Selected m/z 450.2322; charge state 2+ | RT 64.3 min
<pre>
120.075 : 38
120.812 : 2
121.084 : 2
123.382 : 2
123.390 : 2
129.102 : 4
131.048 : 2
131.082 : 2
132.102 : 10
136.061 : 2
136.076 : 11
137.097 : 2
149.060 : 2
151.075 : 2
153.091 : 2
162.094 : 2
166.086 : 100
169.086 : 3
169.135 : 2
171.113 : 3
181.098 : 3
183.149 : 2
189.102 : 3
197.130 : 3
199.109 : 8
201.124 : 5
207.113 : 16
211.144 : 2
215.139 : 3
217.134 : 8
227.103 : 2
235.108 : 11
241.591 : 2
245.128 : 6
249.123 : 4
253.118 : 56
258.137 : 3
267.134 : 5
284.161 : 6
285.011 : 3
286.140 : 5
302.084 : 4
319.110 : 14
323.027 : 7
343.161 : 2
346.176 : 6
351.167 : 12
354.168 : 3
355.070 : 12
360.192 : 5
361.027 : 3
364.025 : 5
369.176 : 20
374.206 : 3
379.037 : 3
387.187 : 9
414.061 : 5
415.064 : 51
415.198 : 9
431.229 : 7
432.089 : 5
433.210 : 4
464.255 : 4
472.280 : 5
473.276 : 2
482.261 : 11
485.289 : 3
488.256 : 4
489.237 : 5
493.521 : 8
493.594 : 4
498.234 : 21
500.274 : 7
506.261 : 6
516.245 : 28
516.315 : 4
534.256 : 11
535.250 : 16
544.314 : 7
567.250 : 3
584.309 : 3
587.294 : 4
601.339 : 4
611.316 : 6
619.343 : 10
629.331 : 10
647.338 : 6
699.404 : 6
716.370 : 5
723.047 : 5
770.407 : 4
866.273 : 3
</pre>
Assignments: 166.086 y1 +F, 253.118 y2 +S, 245.128 b2 +FP, 346.176 b3 +T, 433.210 b4 +S, 534.256 b5 +T, 647.338 b6 +I, 235.108 y2-H2O, 415.198 b4-H2O, 516.245 b5-H2O, 629.331 b6-H2O, 716.370 b7-H2O, 217.134 a2, 506.261 a5, 619.343 a6, 286.140 int(PTS), 387.187 int(PTST), 500.274 int(PTSTI)
Interpretation: FPTSTISF
Chance of being right: 0.99
Calculated monoisotopic mass: 898.4436 Da | Error: +6.9 ppm | Share of listed intensity explained: 39% | Bonds covered: 6 of 7 | From protein: Protein SCAF11 (SCAF11, Q99590) | Protein's organism: Homo sapiens | Measured neutral mass: 898.450 Da | Stretches of unproven order: F1-P2

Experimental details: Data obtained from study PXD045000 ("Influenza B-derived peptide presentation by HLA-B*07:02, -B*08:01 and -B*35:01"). Organism: Homo sapiens. The sample: strain: C1R.B*35:01; material: B-lymphoblastoid cells; genotype: transfected with HLA-B*35:01; treatment: uninfected; extract: HLA class I peptides immunopurified with W6/32 antibody; fraction: pool 4. The samples were not digested with a protease. These spectra were measured on Q Exactive.